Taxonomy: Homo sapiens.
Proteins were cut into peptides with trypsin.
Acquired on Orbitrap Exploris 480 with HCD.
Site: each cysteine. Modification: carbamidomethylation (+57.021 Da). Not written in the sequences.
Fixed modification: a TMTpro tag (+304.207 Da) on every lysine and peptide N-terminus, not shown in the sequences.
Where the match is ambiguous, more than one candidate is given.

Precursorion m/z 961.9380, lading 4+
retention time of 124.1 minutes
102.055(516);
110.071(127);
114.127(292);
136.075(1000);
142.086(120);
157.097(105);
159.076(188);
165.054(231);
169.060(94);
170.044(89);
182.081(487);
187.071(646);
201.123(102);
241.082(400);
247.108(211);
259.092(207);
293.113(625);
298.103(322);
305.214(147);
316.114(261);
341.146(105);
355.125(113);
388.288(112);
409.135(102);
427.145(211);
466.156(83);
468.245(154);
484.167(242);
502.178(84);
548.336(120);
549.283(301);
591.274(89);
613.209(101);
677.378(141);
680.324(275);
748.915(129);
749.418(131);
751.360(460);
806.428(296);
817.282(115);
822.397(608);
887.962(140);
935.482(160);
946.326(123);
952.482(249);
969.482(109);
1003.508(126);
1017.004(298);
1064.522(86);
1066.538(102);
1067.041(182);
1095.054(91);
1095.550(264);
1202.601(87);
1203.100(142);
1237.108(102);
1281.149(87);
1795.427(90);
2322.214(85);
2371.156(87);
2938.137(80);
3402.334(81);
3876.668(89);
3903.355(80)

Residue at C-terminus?
That is tyrosine (Y).

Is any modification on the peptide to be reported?
No.

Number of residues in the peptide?
29 residues.

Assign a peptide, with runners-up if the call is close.
EDMAALEKDYEEVGVDSVEGEGEEEGEEY, 0.99

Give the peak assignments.
* 102.06 = imm E
* 136.08 = imm Y
* 157.10 = int(VG)
* 159.08 = int(EG-28)
* 169.06 = int(EG-18)
* 182.08 = y1
* 187.07 = int(EG)
* 241.08 = int(EE-18)
* 259.09 = int(EE)
* 293.11 = y2-18
* 298.10 = int(EGE-18)
* 305.21 = intact tag
* 316.11 = int(EGE)
* 548.34 = int(KD)
* 549.28 = b2
* 677.38 = int(EKD)
* 680.32 = b3
* 748.92 = b8^2+
* 749.42 = b8^2+ M+1
* 751.36 = b4
* 806.43 = b9^2+
* 822.40 = b5
* 887.96 = b10^2+
* 935.48 = b6
* 952.48 = b11^2+
* 1017.00 = b12^2+
* 1064.52 = b7
* 1066.54 = b13^2+
* 1067.04 = b13^2+ M+1
* 1095.05 = b14^2+
* 1237.11 = b17-17^2+